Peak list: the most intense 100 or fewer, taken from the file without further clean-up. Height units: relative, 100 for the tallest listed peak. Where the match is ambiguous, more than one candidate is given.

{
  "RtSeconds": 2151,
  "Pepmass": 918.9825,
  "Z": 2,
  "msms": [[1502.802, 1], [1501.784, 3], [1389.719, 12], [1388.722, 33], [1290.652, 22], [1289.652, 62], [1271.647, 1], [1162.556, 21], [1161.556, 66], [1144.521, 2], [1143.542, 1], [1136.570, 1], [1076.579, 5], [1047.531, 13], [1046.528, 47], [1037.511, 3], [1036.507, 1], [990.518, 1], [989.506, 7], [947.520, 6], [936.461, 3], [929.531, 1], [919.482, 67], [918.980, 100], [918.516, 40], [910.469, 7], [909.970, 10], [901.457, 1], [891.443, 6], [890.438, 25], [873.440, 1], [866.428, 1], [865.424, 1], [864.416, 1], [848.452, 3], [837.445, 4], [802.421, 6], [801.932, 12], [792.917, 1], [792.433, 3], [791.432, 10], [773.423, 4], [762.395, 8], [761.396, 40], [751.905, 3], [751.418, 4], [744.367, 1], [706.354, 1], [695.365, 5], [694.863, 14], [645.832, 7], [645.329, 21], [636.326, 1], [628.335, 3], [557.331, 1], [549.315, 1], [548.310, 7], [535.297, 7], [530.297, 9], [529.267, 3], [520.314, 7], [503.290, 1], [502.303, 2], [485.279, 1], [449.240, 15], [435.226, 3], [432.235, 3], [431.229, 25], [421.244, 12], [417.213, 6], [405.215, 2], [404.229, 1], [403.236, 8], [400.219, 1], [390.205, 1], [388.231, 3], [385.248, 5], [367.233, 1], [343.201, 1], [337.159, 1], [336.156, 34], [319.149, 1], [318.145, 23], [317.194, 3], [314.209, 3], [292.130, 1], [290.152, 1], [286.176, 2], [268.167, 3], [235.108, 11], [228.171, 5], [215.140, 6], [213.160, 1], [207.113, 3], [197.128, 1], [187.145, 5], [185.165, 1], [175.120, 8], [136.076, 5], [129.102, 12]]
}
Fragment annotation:
- 175.120: y1 +R
- 317.194: y3 +AA
- 388.231: y4 +A
- 535.297: y5 +F
- 761.396: y7 +PE
- 890.438: y8 +E
- 989.506: y9 +V
- 1046.528: y10 +G
- 1161.556: y11 +D
- 1289.652: y12 +K
- 645.329: y12(2+)
- 1388.722: y13 +V
- 694.863: y13(2+)
- 801.932: y15(2+) +TI
- 837.445: y16(2+) +A
- 235.108: b2 +YA
- 336.156: b3 +T
- 449.240: b4 +I
- 548.310: b5 +V
- 791.432: b7 +KD
- 848.452: b8 +G
- 947.520: b9 +V
- 744.367: y7-17
- 1143.542: y11-18
- 1144.521: y11-17
- 1271.647: y12-18
- 636.326: y12-18(2+)
- 792.917: y15-18(2+)
- 318.145: b3-18
- 431.229: b4-18
- 530.297: b5-18
- 773.423: b7-18
- 207.113: a2
- 421.244: a4
- 520.314: a5
- 909.970: p-18(2+)
- 918.980: p(2+)
- 185.165: int(IV-28)
- 187.145: int(TI-28)
- 197.128: int(TI-18)
- 213.160: int(IV)
- 215.140: int(TI)
- 228.171: int(VK)
- 268.167: int(ATI-18)
- 286.176: int(ATI)
- 290.152: int(FAA)
- 314.209: int(TIV)
- 385.248: int(ATIV)
- 400.219: int(VKDG)
- 136.076: imm. Y
- 319.149: b3-18 M+1
- 337.159: b3 M+1
- 432.235: b4-18 M+1
- 549.315: b5 M+1
- 645.832: y12(2+) M+1
- 695.365: y13(2+) M+1
- 762.395: y7 M+1
- 792.433: b7 M+1
- 891.443: y8 M+1
- 910.469: p-18(2+) M+1
- 919.482: p(2+) M+1
- 990.518: y9 M+1
- 1047.531: y10 M+1
- 1162.556: y11 M+1
- 1290.652: y12 M+1
- 1389.719: y13 M+1
Call: YATIVKDGVEPEFAAAR
Chance of being right: 0.99
Other candidates: -
Modified residues: none | Elemental formula: C83H129N21O26 | Error: +4.7 ppm | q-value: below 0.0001 | Observed mass: 1835.950 Da | Residues whose order the peaks leave open: P11-E12

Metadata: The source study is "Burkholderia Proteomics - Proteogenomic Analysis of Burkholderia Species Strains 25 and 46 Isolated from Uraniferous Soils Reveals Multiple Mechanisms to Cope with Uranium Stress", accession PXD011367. The sample was obtained from Burkholderia sp. H5.7(2011). The protein sample was treated with trypsin for digestion. Note that the instrument was Q Exactive.